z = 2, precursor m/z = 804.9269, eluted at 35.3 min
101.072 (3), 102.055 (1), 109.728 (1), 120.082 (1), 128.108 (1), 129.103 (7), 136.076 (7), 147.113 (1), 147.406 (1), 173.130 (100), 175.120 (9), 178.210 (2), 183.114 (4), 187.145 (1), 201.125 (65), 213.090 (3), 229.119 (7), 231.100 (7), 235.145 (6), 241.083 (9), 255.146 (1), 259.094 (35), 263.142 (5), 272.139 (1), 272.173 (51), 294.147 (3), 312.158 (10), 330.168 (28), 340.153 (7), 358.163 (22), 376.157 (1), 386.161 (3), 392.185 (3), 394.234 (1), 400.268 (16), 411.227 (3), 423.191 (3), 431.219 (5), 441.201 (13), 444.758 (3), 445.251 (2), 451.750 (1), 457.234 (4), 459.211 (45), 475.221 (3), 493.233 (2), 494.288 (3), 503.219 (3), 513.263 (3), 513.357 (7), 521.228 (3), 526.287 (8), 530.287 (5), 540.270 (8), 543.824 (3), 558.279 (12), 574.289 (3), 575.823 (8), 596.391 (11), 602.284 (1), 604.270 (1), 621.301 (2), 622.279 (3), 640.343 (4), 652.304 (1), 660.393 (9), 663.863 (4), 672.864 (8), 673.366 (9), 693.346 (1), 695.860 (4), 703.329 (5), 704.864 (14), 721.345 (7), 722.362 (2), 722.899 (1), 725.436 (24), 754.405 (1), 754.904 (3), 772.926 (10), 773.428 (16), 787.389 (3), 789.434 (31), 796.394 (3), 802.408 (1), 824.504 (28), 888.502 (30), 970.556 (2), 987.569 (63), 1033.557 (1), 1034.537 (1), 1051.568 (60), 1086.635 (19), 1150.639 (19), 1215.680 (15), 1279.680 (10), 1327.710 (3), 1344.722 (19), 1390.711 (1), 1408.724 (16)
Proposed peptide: TVEEVYVEM(ox)LKPR
ID confidence: 99%
Molecular formula: C71H117N17O23S
Theoretical neutral mass: 1607.8229 Da
Error: +10.2 ppm
Explained intensity: 92%
Peak annotations: 175.120 = y(1) +R, 272.173 = y(2) +P, 400.268 = y(3) +K, 513.357 = y(4) +L, 660.393 = y(5) +M(ox), 789.434 = y(6) +E, 888.502 = y(7) +V, 444.758 = y(7)++, 1051.568 = y(8) +Y, 526.287 = y(8)++, 1150.639 = y(9) +V, 575.823 = y(9)++, 1279.680 = y(10) +E, 640.343 = y(10)++, 1408.724 = y(11) +E, 704.864 = y(11)++, 754.405 = y(12)++ +V, 201.125 = b(2) +TV, 330.168 = b(3) +E, 459.211 = b(4) +E, 558.279 = b(5) +V, 721.345 = b(6) +Y, 255.146 = y(2)-NH3, 596.391 = y(5)-CH4SO, 725.436 = y(6)-CH4SO, 824.504 = y(7)-CH4SO, 987.569 = y(8)-CH4SO, 1033.557 = y(8)-H2O, 1034.537 = y(8)-NH3, 494.288 = y(8)-CH4SO++, 1086.635 = y(9)-CH4SO, 543.824 = y(9)-CH4SO++, 1215.680 = y(10)-CH4SO, 1344.722 = y(11)-CH4SO, 1390.711 = y(11)-H2O, 672.864 = y(11)-CH4SO++, 695.860 = y(11)-H2O++, 183.114 = b(2)-H2O, 312.158 = b(3)-H2O, 441.201 = b(4)-H2O, 540.270 = b(5)-H2O, 703.329 = b(6)-H2O, 802.408 = b(7)-H2O, 173.130 = a(2), 431.219 = a(4), 530.287 = a(5), 693.346 = a(6), 772.926 = parent-CH4SO++, 229.119 = VE internal, 231.100 = EE-CO internal, 235.145 = VY-CO internal, 241.083 = EE-H2O internal, 259.094 = EE internal, 263.142 = VY internal, 340.153 = VEE-H2O internal, 358.163 = VEE internal, 376.157 = VEM(ox) internal, 392.185 = EVY internal, 457.234 = VEEV internal, 521.228 = EEVY internal, 102.055 = imm(E), 136.076 = imm(Y), 673.366 = y(11)-CH4SO++ iso1, 773.428 = parent-CH4SO++ iso1

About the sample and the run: Experimental condition: run type: standard; material: synthetic tryptic peptide pool. Which instrument and fragmentation? Orbitrap Fusion ETD and HCD. The peptides are synthetic standards.